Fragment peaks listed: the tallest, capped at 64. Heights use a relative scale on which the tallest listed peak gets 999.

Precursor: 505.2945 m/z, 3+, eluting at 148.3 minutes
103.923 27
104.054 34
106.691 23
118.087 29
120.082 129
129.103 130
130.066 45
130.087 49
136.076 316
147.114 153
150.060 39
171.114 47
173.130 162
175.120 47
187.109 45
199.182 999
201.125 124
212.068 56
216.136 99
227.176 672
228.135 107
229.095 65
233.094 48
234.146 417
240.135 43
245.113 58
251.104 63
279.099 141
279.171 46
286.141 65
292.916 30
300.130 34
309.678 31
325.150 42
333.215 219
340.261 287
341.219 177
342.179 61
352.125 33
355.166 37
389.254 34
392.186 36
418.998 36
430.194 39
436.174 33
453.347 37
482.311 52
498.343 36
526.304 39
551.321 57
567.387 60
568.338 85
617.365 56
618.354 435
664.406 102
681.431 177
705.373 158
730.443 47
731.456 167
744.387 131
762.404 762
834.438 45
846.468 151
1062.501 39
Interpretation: LLLINNAGSLGDVSK (prob. 0.99)
Mods: none
Formula: C66H116N18O22
Theoretical neutral mass: 1512.8512 Da
Precursor mass error: +6.9 ppm
Explained intensity: 72%
Protein match: Sepiapterin reductase (SPR, P35270)
Protein's organism: Homo sapiens
Measured neutral mass: 1512.862 Da
Order not shown by the fragments: L10-D12
Annotated peaks: 129.103 -> y1-H2O | 130.087 -> y1-NH3 | 147.114 -> y1 | 171.114 -> internal-LG | 173.130 -> internal-SL-CO | 187.109 -> internal-VS | 199.182 -> a2 | 201.125 -> internal-SL | 216.136 -> y2-H2O | 227.176 -> b2 | 228.135 -> internal-IN | 229.095 -> internal-NN | 234.146 -> y2 | 286.141 -> internal-LGD | 300.130 -> internal-NNA | 309.678 -> y6++ | 333.215 -> y3 | 340.261 -> b3 | 341.219 -> internal-LIN | 342.179 -> internal-INN | 453.347 -> b4 | 567.387 -> b5 | 618.354 -> y6 | 664.406 -> b6-NH3 | 681.431 -> b6 | 705.373 -> y7 | 744.387 -> y8-H2O | 762.404 -> y8

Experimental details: Taxon: Homo sapiens. Conditions of this sample: method: Q Exactive, LC-MS/MS. Protease used: trypsin. Fragmentation technique: HCD.